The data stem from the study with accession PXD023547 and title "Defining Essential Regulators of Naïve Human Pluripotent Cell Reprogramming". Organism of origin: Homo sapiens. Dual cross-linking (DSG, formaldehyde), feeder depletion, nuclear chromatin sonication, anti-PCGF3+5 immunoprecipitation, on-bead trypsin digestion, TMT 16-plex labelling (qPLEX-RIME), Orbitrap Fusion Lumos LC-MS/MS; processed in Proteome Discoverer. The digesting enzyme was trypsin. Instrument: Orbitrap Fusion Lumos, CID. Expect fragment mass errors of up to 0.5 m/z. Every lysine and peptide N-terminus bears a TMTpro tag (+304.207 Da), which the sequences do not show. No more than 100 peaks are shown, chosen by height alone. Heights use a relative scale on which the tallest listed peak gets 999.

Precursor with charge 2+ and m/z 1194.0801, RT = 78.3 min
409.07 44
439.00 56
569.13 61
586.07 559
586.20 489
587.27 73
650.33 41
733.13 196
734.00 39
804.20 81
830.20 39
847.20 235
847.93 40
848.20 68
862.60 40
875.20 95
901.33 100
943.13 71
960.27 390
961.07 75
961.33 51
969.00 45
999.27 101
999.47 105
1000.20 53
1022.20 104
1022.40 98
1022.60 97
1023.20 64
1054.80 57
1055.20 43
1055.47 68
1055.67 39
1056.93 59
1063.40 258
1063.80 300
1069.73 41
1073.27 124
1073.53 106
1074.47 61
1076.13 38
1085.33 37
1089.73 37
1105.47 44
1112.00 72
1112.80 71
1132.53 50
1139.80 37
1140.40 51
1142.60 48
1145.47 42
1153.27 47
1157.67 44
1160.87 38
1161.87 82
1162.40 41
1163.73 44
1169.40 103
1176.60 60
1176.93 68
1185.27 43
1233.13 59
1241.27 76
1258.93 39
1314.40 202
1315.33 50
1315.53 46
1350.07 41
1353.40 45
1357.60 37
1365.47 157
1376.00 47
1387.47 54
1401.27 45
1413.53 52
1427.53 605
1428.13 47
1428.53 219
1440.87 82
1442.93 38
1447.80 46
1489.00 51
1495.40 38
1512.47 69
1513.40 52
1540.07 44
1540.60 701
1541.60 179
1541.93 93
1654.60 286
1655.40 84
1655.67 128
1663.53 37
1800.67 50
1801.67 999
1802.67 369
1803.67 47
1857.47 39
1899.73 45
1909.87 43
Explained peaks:
y5-NH3	569.13
y5	586.07
y6	733.13
y6 isotope	734.00
b4	804.20
y7-NH3	830.20
y7	847.20
b5	875.20
y8	960.27
b6	1022.20
y9	1073.27
b8	1314.40
b8 isotope	1315.33
y11	1365.47
b9	1427.53
y12	1512.47
y12 isotope	1513.40
b10	1540.60
b10 isotope	1541.60
b11	1654.60
b12	1801.67
b12 isotope	1802.67
Putative peptide: EQQNAFYEILNM[Oxidation]PNLNE
Probability correct: 99%
Monoisotopic mass: 2386.1436 Da; Precursor error: +0.9 ppm; Cleavages seen: 8 of 16; Organism: Staphylococcus aureus; Termini: one end was not made by the enzyme; Residues whose order the peaks leave open: E1-N4, Y7-E8, P13-E17